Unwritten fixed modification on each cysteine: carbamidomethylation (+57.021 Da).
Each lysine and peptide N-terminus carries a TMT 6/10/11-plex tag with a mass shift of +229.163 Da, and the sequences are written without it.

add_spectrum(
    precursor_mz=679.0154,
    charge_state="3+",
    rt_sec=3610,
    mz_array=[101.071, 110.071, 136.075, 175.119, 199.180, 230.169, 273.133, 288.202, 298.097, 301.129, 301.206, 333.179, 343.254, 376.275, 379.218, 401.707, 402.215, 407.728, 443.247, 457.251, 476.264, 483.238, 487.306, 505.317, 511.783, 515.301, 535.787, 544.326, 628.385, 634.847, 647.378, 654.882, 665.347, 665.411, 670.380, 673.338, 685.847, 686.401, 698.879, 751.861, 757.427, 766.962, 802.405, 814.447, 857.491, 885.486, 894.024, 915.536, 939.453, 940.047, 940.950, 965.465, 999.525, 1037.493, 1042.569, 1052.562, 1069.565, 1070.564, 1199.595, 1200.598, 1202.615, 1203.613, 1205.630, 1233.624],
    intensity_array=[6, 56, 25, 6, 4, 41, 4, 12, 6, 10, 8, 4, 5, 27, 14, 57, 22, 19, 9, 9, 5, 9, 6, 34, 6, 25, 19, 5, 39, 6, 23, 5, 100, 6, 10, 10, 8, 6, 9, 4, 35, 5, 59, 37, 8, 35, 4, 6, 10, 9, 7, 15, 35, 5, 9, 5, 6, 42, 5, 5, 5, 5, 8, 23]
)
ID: GDLLEGANAYHCEK
Chance of being right: 0.99
Modifications: only the fixed ones; Chemical formula: C82[13C]8H141N21[15N]2O28S; Monoisotopic mass: 2034.0246 Da; Precursor error: -0.1 ppm; Bonds covered: 12 of 13; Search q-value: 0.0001; Order not shown by the fragments: G1-D2
Labelled peaks: {"665.347": "y(3)+", "802.405": "y(4)+", "401.707": "y(4)++", "110.071": "imm. H", "1070.564": "b(9)+", "230.169": "tag ion", "628.385": "b(4)+", "814.447": "b(6)+", "999.525": "b(8)+", "757.427": "b(5)+", "885.486": "b(7)+", "505.317": "y(2)+", "376.275": "y(1)+", "515.301": "b(3)+", "136.075": "imm. Y", "1233.624": "b(10)+", "402.215": "b(2)+", "965.465": "y(5)+", "673.338": "parent-NH3+++", "301.129": "int(YH)", "1042.569": "a(9)+", "483.238": "y(5)++", "1205.630": "a(10)+", "857.491": "a(7)+", "685.847": "b(11)++", "298.097": "int(HC)", "487.306": "a(3)+", "1052.562": "b(9)-H2O+", "333.179": "y(3)++", "751.861": "y(11)-H2O++", "273.133": "int(YH-CO)"}

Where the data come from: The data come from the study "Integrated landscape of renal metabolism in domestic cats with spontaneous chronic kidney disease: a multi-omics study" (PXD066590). Taxonomy: Felis catus. Conditions of this sample: material: kidney cortex. Digestion: trypsin. The measurements were made on Orbitrap Fusion Lumos.